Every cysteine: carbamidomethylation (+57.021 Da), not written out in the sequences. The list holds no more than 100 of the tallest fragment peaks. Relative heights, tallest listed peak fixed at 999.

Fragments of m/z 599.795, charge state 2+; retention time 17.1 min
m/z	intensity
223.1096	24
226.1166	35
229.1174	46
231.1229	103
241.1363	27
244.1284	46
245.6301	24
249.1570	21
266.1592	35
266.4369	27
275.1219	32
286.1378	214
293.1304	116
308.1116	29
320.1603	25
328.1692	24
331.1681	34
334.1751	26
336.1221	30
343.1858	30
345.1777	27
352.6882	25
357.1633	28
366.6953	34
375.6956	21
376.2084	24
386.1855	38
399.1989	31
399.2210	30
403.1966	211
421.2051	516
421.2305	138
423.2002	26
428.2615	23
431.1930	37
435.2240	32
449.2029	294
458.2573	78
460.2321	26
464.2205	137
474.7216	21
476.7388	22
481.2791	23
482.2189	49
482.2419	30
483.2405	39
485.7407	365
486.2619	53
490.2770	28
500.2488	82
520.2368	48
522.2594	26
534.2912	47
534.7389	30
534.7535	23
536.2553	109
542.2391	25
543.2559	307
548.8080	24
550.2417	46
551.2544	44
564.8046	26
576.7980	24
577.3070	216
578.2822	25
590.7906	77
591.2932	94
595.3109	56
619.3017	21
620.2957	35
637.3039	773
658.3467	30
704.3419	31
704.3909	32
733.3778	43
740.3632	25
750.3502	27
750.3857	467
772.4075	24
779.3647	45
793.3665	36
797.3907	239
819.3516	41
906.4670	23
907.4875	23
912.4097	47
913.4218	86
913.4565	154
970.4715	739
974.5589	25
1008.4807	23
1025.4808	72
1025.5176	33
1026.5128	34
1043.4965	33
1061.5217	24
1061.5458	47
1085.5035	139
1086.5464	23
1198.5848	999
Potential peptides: {"LDGYITDKHH": "99%"}
Modifications: none
Calculated mass: 1197.5778 Da
Bond coverage: 9 of 9
Neutral mass: 1197.575 Da
Order not fixed by the main ion series: none
Peak labels: b(2)+ at 229.1174, internal-DK at 244.1284, internal-KH at 266.1592, y(2)-H2O+ at 275.1219, b(3)+ at 286.1378, y(2)+ at 293.1304, internal-GYI at 334.1751, internal-TDK at 345.1777, y(6)-H2O++ at 366.6953, y(6)++ at 375.6956, a(4)+ at 421.2051, y(3)+ at 421.2305, b(4)-H2O+ at 431.1930, internal-GYIT at 435.2240, b(4)+ at 449.2029, internal-ITDK at 458.2573, y(8)-H2O++ at 476.7388, y(8)++ at 485.7407, b(9)++ at 522.2594, y(9)-NH3++ at 534.7389, y(4)+ at 536.2553, y(9)++ at 543.2559, p-H2O++ at 590.7906, p-H2O++ M+1 at 591.2932, y(5)-H2O+ at 619.3017, y(5)+ at 637.3039, y(6)+ at 750.3857, b(8)+ at 906.4670, y(7)+ at 913.4565, y(8)+ at 970.4715, b(9)-H2O+ at 1025.5176, b(9)-H2O+ M+1 at 1026.5128, b(9)+ at 1043.4965, y(9)+ at 1085.5035, p+ at 1198.5848

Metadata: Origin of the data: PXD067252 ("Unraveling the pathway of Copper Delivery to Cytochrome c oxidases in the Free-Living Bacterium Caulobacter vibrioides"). The sample material stems from Caulobacter vibrioides NA1000. Enzyme: trypsin. MS instrument: timsTOF Pro.